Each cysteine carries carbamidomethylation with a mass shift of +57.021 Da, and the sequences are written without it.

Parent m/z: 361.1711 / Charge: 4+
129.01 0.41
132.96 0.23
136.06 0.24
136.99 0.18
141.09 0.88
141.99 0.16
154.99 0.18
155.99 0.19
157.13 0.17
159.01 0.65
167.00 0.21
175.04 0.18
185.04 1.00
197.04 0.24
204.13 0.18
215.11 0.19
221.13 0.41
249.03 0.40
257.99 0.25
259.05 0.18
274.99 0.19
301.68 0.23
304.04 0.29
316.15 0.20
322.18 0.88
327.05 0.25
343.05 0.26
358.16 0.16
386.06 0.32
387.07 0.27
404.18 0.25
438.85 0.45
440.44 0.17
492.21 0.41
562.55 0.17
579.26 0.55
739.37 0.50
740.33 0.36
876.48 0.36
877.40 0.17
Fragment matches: 185.04 = y1, 322.18 = y2, 492.21 = y4, 579.26 = y5, 739.37 = y6, 876.48 = y7, 438.85 = y7(2+), 215.11 = b4(2+), 167.00 = y1-18, 159.01 = a2, 877.40 = y7 iso1
Call: GEIEHHCSGLHR[Label:13C(6)15N(4)] (near certain)
Mods: a heavy SILAC label on R12
Elemental formula: C52[13C]6H90N18[15N]4O19S
Precursor mass error: -0.2 ppm
Intensity explained: 41%
Source protein: Golgi apparatus protein 1 (GLG1, Q92896)
Position in protein: 446-457
Protein's organism: Homo sapiens
Neutral mass: 1440.655 Da
Residues whose order the peaks leave open: G1-E4, G9-L10

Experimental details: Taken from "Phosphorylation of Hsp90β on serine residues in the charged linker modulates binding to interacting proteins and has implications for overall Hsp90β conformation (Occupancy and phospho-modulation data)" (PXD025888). Species: Homo sapiens. Instrument used: Orbitrap Fusion. Fragment tolerance: 0.5 m/z.